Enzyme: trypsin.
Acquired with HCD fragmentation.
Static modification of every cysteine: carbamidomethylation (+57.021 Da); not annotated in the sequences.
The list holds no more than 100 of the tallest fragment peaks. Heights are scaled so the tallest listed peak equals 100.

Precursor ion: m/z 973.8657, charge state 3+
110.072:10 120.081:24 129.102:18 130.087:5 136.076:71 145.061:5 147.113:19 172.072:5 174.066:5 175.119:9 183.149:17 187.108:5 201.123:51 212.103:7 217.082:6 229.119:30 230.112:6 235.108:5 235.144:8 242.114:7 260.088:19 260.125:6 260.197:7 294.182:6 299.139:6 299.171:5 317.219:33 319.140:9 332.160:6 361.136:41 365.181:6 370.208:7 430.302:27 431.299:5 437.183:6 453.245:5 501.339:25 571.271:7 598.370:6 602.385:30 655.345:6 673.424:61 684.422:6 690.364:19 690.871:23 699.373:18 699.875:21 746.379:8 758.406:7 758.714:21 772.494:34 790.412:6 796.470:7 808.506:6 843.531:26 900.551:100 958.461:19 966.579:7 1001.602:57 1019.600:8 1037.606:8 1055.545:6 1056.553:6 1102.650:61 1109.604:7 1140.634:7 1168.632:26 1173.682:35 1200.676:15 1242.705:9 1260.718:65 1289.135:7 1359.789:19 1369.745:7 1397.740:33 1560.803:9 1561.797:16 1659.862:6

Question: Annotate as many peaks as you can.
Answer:
147.11	y1 +K
260.20	y2 +L
317.22	y3 +G
430.30	y4 +L
501.34	y5 +A
602.39	y6 +T
673.42	y7 +A
772.49	y8 +V
843.53	y9 +A
900.55	y10 +G
1001.60	y11 +T
1102.65	y12 +T
1173.68	y13 +A
1260.72	y14 +S
1359.79	y15 +V
145.06	b2 +SG
260.09	b3 +D
361.14	b4 +T
571.27	b6 +PI
1055.55	b10
1168.63	b11 +L
1397.74	b14 +GTA
699.37	b14²⁺
1560.80	b15 +Y
1659.86	b16 +V
129.10	y1-H2O
130.09	y1-NH3
1242.71	y14-H2O
655.35	b13-NH3²⁺
690.36	b14-H2O²⁺
1140.63	a11
1369.75	a14
187.11	int. VS
201.12	int. TV
212.10	int. GTA-H2O
217.08	int. DT
230.11	int. GTA
235.11	int. AY
242.11	int. SAT-H2O
260.13	int. SAT
299.17	int. QLG
136.08	immonium Y
690.87	b14-H2O²⁺ isotope
699.88	b14²⁺ isotope
1056.55	b10 isotope
1561.80	b15 isotope

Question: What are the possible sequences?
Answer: {"SGDTPITVRQLGTAYVSATTGAVATALGLK": "very high"}